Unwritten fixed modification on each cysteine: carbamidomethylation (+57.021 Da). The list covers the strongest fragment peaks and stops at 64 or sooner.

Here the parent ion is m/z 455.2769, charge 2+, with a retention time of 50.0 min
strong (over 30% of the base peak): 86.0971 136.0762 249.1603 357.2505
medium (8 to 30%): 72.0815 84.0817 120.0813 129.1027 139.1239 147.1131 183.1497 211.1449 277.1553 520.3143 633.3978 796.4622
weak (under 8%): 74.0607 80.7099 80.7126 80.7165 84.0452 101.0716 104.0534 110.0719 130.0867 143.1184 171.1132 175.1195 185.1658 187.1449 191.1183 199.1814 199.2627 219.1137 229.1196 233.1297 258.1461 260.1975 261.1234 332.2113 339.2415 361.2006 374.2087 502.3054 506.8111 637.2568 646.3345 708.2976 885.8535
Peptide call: LYLYPIK
Confidence: 0.99
Molecular formula: C47H72N8O10; Theoretical neutral mass: 908.5371 Da; Error: +2.3 ppm; Explained intensity: 84%; Bond coverage: 6 of 6; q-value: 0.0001; From protein: Uncharacterized protein (FUT82_10835, A0A0B7GUN6); Measured neutral mass: 908.539 Da; Residues the ladder does not order: none
Annotation:
147.1131,y1
260.1975,y2
357.2505,y3
520.3143,y4
633.3978,y5
796.4622,y6
277.1553,b2
129.1027,y1-18
130.0867,y1-17
339.2415,y3-18
502.3054,y4-18
249.1603,a2
183.1497,internal PI-28
211.1449,internal PI
233.1297,internal YP-28
261.1234,internal YP
374.2087,internal LYP
84.0817,immonium K-17
86.0971,immonium L/I
136.0762,immonium Y

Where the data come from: Conditions of this sample: organism: Treponema phagedenis; material: cell pellet. Enzymatic digestion was performed using trypsin. The measurements were made on Q Exactive.